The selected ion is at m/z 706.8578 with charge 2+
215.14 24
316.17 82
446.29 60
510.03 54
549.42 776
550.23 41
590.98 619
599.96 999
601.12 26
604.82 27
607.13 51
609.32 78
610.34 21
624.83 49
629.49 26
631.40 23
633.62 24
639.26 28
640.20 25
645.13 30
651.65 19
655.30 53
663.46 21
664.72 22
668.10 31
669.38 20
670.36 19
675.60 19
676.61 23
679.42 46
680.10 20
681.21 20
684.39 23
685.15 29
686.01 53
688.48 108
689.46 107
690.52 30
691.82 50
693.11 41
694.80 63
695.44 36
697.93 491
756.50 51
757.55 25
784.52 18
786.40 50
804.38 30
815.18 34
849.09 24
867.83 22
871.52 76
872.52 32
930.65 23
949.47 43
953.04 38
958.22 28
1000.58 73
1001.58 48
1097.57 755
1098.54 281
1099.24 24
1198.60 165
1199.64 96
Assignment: TLTPEDFYGTIR
Posterior probability: 0.99
Runners-up: none in contention
PTMs: none | Calculated mass: 1411.6983 Da | Mass error: +1.9 ppm | Bonds covered: 7 of 11 | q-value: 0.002 | Neutral mass: 1411.701 Da | Residues whose order the peaks leave open: T1-L2, G9-R12
Fragment matches: 215.14 -> b(2)+, 316.17 -> b(3)+, 446.29 -> y(4)+, 549.42 -> y(9)++, 590.98 -> y(10)-H2O++, 599.96 -> y(10)++, 609.32 -> y(5)+, 610.34 -> y(5)+ M+1, 639.26 -> b(6)-H2O+, 697.93 -> precursor-H2O++, 756.50 -> y(6)+, 757.55 -> y(6)+ M+1, 786.40 -> b(7)-H2O+, 804.38 -> b(7)+, 871.52 -> y(7)+, 872.52 -> y(7)+ M+1, 949.47 -> b(8)-H2O+, 1000.58 -> y(8)+, 1001.58 -> y(8)+ M+1, 1097.57 -> y(9)+, 1098.54 -> y(9)+ M+1, 1198.60 -> y(10)+, 1199.64 -> y(10)+ M+1

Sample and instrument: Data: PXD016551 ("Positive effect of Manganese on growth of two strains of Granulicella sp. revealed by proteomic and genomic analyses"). The sample was prepared from Granulicella sp. The sample: strain: 5B5; genome: CP046444; material: cells (cytosolic protein extract); time: day 4 of growth; medium: PSYL5 medium. Protease for the digest: trypsin. Instrument: LTQ Orbitrap Velos, CID. The fragment scans are low resolution (about ±0.5 m/z).